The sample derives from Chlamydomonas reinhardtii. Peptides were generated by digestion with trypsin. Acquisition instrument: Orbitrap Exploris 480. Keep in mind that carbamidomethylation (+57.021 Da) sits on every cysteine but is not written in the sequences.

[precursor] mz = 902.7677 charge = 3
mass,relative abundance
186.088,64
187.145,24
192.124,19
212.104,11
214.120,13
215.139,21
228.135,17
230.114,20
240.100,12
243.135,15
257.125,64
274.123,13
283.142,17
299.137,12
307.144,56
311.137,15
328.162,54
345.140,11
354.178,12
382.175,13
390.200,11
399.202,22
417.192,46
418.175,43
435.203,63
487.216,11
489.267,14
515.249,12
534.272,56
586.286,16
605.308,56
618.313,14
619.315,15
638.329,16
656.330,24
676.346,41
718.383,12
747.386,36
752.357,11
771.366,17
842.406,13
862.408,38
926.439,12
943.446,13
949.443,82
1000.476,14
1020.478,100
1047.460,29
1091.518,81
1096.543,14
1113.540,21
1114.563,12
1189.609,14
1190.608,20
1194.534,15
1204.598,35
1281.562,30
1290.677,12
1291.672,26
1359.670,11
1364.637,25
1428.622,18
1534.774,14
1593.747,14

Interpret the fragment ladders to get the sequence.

Precursor (3+) at m/z 902.7677: neutral mass 2705.281 Da.

y series, read from the C-terminus, starting from water plus a proton (19.018):
y2 307.144: +288.126 = tentatively C(+57.02) + K, order unknown
y3 435.203: +128.059 = Q
y4 534.272: +99.069 = V
y5 605.308: +71.036 = A
y6 676.346: +71.038 = A
y7 747.386: +71.040 = A
y8 862.408: +115.022 = D
y9 949.443: +87.035 = S
y10 1020.478: +71.035 = A
y11 1091.518: +71.040 = A
y12 1204.598: +113.080 = L/I
y13 1364.637: +160.039 = C(+57.02)
y15 1593.747: +229.110 = tentatively Q + T, order unknown
Mass difference, last y ion to MH+: 1112.54 = a gap that this step does not resolve

Start at 1.007 (a proton) and follow the b series from the N-terminus:
b2 186.088: +185.081 = tentatively A + N, or G + Q, order unknown
b3 257.125: +71.037 = A
b4 328.162: +71.037 = A
b5 399.202: +71.040 = A
b 656.330: +257.128 = tentatively A + W, or E + K, order unknown
b 771.366: +115.036 = D
b 842.406: +71.040 = A
b 943.446: +101.040 = T
b 1000.476: +57.030 = G
b 1113.540: +113.064 = L/I

What the steps support is (185.081 Da)AAA(257.128 Da)DATGL(229.110 Da)CLAASDAAAVQ(288.126 Da); they leave the rest open. Any L could be I.

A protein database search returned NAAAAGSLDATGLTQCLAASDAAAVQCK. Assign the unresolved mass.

NA accounts for the 185.081 gap (calc. 185.080).
GSL accounts for the 257.128 gap (calc. 257.138).
TQ accounts for the 229.110 gap (calc. 229.106).
C(cam)K accounts for the 288.126 gap (calc. 288.126).
The peptide's calculated mass is 2705.275 Da.

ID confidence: very high
Peak assignments:
  1020.478 y10
  949.443 y9
  1091.518 y11
  186.088 b2
  257.125 b3
  435.203 y3
  605.308 y5
  307.144 y2
  534.272 y4
  328.162 b4
  417.192 y3-H2O
  418.175 y3-NH3
  676.346 y6
  862.408 y8
  747.386 y7
  1204.598 y12
  1364.637 y13
  187.145 int LT-CO
  656.330 b8
  399.202 b5
  215.139 int LT
  1113.540 b13
  230.114 int TQ
  771.366 b9
  228.135 int VQ
  638.329 b8-H2O
  311.137 b4-NH3
  1000.476 b12
  1096.543 b13-NH3
  1593.747 y15
  943.446 b11
  214.120 int AAA
  382.175 b5-NH3
  274.123 int CL
  842.406 b10
  240.100 b3-NH3
  212.104 int TQ-H2O
  345.140 int DATG